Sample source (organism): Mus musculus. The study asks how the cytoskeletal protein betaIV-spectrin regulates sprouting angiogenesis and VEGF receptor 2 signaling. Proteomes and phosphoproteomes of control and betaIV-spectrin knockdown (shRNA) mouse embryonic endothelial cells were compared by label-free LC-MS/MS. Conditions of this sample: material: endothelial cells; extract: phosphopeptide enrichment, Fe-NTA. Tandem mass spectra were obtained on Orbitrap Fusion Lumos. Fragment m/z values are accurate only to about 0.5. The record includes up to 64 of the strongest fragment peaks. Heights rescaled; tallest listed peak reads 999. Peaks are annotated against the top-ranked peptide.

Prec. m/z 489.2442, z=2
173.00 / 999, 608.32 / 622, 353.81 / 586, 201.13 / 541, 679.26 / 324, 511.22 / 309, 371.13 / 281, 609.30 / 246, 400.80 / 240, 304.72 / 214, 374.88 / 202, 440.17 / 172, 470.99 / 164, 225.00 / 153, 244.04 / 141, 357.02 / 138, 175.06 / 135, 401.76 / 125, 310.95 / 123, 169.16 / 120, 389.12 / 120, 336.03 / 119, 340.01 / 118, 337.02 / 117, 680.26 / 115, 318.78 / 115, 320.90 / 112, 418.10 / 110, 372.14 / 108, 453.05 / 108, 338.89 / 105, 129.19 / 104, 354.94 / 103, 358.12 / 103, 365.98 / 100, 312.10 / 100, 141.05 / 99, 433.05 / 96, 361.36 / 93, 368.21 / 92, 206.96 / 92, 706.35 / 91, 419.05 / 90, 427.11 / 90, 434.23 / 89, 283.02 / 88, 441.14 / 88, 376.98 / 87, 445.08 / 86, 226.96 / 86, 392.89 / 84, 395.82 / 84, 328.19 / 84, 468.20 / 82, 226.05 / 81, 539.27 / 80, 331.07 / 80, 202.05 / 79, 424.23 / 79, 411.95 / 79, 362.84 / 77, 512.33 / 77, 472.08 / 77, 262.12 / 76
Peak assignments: y1 175.06; y3 371.13; y6 706.35; y6^2+ 353.81; b2 201.13; y5-98 511.22; y6-98 608.32; y7-98 679.26; a2 173.00; a3 244.04; b5 or y4-98 440.17; y5-98 iso1 512.33; y7-98 iso1 680.26
Putative peptide: SLAPAS[Phospho]PVR
Reliability: near certain
PTMs: phosphorylation on S6
Theoretical neutral mass: 976.4743 Da
Precursor error: -0.5 ppm
Explained intensity: 44%
Protein: Taperin (Tprn, A2AI08)
Residues: 179-187
Taxon: Mus musculus
Stretches of unproven order: S1-L2, P4-S6, P7-V8